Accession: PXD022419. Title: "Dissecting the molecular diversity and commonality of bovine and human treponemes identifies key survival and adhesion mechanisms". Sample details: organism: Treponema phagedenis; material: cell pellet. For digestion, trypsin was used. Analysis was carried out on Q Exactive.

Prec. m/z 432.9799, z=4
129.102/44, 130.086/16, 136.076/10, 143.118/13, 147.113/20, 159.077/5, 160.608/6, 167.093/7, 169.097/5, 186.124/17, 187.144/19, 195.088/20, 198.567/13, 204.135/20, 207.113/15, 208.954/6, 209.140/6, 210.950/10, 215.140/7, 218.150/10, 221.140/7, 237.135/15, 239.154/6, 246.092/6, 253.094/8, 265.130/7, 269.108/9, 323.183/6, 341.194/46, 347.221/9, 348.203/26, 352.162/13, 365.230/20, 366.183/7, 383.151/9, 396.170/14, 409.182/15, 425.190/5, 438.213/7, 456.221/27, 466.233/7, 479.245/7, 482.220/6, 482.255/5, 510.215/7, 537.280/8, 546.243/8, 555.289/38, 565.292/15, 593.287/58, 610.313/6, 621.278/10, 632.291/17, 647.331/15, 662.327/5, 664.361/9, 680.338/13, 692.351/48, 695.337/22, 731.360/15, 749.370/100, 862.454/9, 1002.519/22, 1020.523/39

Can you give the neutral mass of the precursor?
Applying (m/z − 1.00728) × 4 yields 1727.890 Da.

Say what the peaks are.
129.102 = y(1)-18; 130.086 = y(1)-17; 147.113 = y(1); 159.077 = internal-GT; 167.093 = internal-GH-28; 186.124 = y(2)-18; 187.144 = internal-TI-28; 195.088 = internal-GH; 204.135 = y(2); 215.140 = internal-TI; 237.135 = b(6)^3+; 246.092 = internal-MN; 253.094 = internal-DH; 269.108 = internal-HM; 323.183 = y(3)-18; 341.194 = y(3); 347.221 = b(3)-18; 348.203 = b(3)-17; 352.162 = internal-HVD; 365.230 = b(3); 366.183 = y(7)-18^2+; 383.151 = internal-HMN; 409.182 = internal-GHVD; 438.213 = y(4)-18; 456.221 = y(4); 479.245 = b(4)-17; 482.220 = internal-VHMN; 482.255 = y(9)^2+; 537.280 = y(5)-18; 555.289 = y(5); 593.287 = b(5)-17; 610.313 = b(5); 692.351 = y(6); 731.360 = y(7)-18; 749.370 = y(7); 862.454 = y(8); 1002.519 = y(10)-18; 1020.523 = y(10)

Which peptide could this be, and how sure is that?
KVHMNVGTIGHVDHGK
Estimated probability: 0.99
Lower-ranked matches: none

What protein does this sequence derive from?
Elongation factor Tu (tufA, A0A0B7GXP9, Treponema phagedenis), residues 10 to 25 (not unique: other genes encoding it, 2).

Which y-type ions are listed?
y1, y2, y3, y4, y5, y6, y7, y8, y9 and y10.

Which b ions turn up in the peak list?
b3, b5 and b6.